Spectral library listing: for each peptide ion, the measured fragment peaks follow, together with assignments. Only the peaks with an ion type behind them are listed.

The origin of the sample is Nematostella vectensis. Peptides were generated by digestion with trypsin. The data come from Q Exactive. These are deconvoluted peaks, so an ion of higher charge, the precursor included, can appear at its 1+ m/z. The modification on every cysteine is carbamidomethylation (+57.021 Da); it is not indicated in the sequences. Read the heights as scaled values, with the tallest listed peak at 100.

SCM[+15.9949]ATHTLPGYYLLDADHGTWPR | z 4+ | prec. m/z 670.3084
248.070 8 b2
272.171 7 y2
318.145 10 int PGY
384.155 4 int GYY
481.208 8 int PGYY
594.290 7 int PGYYL
616.320 15 y5
704.249 7 b6
753.377 28 y6
787.282 15 b7-18
805.295 15 b7
823.395 5 y14-18^2
868.406 7 y7
890.384 16 a8
900.363 9 b8-18
918.376 13 b8
939.442 20 y8
1054.471 10 y9
1167.553 44 y10
1280.636 31 y11
1339.605 7 prec^2
1443.700 24 y12
1606.764 11 y13
1663.779 17 y14
1742.817 6 y15-18
1760.838 100 y15
Confidence: 0.98